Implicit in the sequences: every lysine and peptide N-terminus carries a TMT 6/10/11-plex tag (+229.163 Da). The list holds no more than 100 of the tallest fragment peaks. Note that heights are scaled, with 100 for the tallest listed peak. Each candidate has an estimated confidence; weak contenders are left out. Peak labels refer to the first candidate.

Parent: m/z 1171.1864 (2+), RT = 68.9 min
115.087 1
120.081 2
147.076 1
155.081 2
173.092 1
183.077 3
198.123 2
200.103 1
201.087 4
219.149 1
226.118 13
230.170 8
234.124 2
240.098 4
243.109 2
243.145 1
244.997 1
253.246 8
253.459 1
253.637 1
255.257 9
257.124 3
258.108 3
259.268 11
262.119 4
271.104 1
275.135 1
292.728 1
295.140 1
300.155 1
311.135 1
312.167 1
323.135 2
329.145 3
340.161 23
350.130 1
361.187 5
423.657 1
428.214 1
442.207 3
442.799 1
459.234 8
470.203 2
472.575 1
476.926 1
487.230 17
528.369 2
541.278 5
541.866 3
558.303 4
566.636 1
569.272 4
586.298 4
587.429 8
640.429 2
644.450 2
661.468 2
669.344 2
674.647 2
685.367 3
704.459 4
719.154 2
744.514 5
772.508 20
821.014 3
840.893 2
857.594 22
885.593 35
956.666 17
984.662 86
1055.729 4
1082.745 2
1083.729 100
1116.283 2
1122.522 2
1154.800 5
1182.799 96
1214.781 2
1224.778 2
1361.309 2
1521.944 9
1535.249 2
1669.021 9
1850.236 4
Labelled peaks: y2 +AG (147.08) | y3 +Q (275.14) | b1 +K (587.43) | b2 +G (644.45) | b3 +Q (772.51) | b4 +L (885.59) | b5 +V (984.66) | b6 +V (1083.73) | b7 +V (1182.80) | b9++ +PQ (704.46) | b10 +N (1521.94) | b11 +F (1669.02) | y3-H2O (257.12) | y3-NH3 (258.11) | a3 (744.51) | a4 (857.59) | a5 (956.67) | a6 (1055.73) | a7 (1154.80) | AE-CO internal (173.09) | AE-H2O internal (183.08) | PQ-CO internal (198.12) | QA internal (200.10) | AE internal (201.09) | PQ internal (226.12) | NF-CO internal (234.12) | QN internal (243.11) | NF internal (262.12) | VAE internal (300.16) | AEQ-H2O internal (311.14) | AEQ internal (329.15) | PQN internal (340.16) | NFV internal (361.19) | VAEQ internal (428.21) | PQNF internal (487.23) | PQNFV internal (586.30) | PQNFVV internal (685.37) | imm F (120.08) | whole tag (230.17)
Match: KGQLVVVPQNFVVAEQAG
Conf.: near certain
Calculated monoisotopic mass: 2340.3571 Da
Mass error: +0.5 ppm
Share of listed intensity explained: 82%
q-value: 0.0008
Measured neutral mass: 2340.358 Da
Order taken from the database: P8-Q9, V12-E15, A17-G18

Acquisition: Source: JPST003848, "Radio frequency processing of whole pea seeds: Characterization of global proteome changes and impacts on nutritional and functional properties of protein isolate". Taxonomy: Lathyrus oleraceus subsp. oleraceus. Sample details: material: seed protein isolate. Enzyme: trypsin. MS used: Q Exactive.